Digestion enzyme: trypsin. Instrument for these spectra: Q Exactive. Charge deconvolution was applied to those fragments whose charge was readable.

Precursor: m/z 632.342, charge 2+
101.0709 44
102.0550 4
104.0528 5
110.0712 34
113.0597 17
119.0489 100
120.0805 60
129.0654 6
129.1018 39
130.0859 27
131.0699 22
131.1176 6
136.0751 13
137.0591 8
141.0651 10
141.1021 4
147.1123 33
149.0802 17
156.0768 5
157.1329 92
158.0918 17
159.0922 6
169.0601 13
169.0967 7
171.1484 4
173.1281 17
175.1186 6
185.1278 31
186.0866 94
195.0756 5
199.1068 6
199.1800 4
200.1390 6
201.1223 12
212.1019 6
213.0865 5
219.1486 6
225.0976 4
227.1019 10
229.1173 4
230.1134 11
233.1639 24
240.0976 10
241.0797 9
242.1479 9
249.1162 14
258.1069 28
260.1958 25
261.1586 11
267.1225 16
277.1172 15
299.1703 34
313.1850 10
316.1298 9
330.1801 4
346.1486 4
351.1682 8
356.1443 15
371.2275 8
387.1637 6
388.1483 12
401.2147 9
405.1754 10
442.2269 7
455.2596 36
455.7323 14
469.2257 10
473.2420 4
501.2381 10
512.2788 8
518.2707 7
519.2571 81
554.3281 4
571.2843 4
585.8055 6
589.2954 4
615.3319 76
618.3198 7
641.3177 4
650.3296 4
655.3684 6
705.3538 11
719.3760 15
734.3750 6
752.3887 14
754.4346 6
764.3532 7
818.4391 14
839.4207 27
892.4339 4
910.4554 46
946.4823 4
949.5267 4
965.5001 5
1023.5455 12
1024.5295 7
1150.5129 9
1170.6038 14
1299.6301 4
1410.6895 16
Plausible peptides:
1. ANLFVTVPAM(+15.99)GK (confidence 99%)
Mods: oxidation on M10 | Calculated mass: 1262.6693 Da | Backbone bonds with an ion: 8 of 11 | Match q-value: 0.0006 | Precursor neutral mass: 1262.669 Da | Order taken from the database: A1-N2, P8-A9, M10-G11
Annotated peaks: 104.0528 (M immonium), 120.0805 (F immonium), 129.1018 (y1-H2O), 130.0859 (y1-NH3), 147.1123 (y1), 158.0918 (a2), 169.0601 (b2-NH3), 186.0866 (b2), 299.1703 (b3), 316.1298 (internal PAM(+15.99)), 351.1682 (y3), 401.2147 (y8-NH3²⁺), 405.1754 (y4-NH3), 455.2596 (y5-CH4SO), 519.2571 (y5), 554.3281 (y6-CH4SO), 618.3198 (y6), 719.3760 (y7), 818.4391 (y8), 965.5001 (y9)